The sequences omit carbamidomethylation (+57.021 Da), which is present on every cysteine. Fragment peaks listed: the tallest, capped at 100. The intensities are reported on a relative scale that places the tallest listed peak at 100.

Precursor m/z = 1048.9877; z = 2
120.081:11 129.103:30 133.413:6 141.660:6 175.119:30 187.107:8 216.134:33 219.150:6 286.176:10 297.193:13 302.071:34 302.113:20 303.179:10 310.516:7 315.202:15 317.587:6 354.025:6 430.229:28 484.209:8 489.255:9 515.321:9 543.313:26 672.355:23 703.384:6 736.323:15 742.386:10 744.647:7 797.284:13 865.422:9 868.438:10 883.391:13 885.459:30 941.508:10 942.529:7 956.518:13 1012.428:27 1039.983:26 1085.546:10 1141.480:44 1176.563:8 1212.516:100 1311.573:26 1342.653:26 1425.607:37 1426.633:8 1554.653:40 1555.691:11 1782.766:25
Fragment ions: {"y1 +R": 175.119, "y2 +Q": 303.179, "y3 +W": 489.255, "y5 +SC": 736.323, "y6 +F": 883.391, "y7 +E": 1012.428, "y8 +E": 1141.480, "y9 +A": 1212.516, "y10 +V": 1311.573, "y11 +N": 1425.607, "y12 +E": 1554.653, "y14 +DI": 1782.766, "b2 +SK": 216.134, "b3 +V": 315.202, "b4 +D": 430.229, "b5 +I": 543.313, "b6 +E": 672.355, "b8 +NV": 885.459, "b9 +A": 956.518, "b10 +E": 1085.546, "b3-H2O": 297.193, "b8-NH3": 868.438, "a5": 515.321, "p-H2O(2+)": 1039.983, "imm(F)": 120.081}
Suggested sequence: SKVDIENVAEEFSCWQR
Assignment confidence: 99%
Chemical formula: C90H137N25O31S; Calculated mass: 2095.9633 Da; Mass error: -1.2 ppm; Backbone bonds with an ion: 14 of 16; Observed mass: 2095.961 Da

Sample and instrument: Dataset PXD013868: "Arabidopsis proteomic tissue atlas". Derived from Arabidopsis thaliana. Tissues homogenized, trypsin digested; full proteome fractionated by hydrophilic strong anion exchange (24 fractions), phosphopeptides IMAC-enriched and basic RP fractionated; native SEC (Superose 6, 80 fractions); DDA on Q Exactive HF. Digest: trypsin. Acquired on Q Exactive HF with HCD.